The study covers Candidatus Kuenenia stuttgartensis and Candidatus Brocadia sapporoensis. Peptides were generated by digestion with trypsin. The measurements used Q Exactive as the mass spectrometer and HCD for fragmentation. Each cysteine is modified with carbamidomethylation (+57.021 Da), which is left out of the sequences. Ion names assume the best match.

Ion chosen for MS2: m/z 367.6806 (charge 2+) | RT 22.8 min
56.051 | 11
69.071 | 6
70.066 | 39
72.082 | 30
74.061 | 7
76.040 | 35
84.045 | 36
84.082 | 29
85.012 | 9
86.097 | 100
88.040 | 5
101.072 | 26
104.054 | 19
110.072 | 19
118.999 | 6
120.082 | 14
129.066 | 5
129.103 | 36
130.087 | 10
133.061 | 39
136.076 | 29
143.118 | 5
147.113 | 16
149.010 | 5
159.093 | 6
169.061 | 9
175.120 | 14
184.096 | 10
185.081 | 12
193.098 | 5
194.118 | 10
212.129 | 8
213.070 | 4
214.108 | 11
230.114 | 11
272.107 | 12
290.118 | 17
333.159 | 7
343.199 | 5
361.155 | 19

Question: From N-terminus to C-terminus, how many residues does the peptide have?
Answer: Number of residues: 8.

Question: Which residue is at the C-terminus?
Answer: G (glycine).

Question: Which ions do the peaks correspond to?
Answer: y1 76.040, y2 133.061, b3 290.118, b4 361.155, b3-H2O 272.107, a4 333.159, internal SAA 230.114, internal SAAI 343.199, imm. Q-NH3 84.045, imm. L/I 86.097, imm. Q 101.072, imm. M 104.054

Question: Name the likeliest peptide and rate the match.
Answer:
1. MSAAIQGG | 95%

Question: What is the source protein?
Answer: Formate/nitrite transporter family protein (focA, Q1Q1C7, Kuenenia stuttgartiensis), residues 266 to 273.

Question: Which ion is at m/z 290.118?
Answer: m/z 290.118 is b3: the first 3 residues (MSA), charge 1+.

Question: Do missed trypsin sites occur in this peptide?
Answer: Missed cleavages: none.

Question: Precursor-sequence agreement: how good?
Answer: m/z (calc) = 367.6787; error = +5.1 ppm.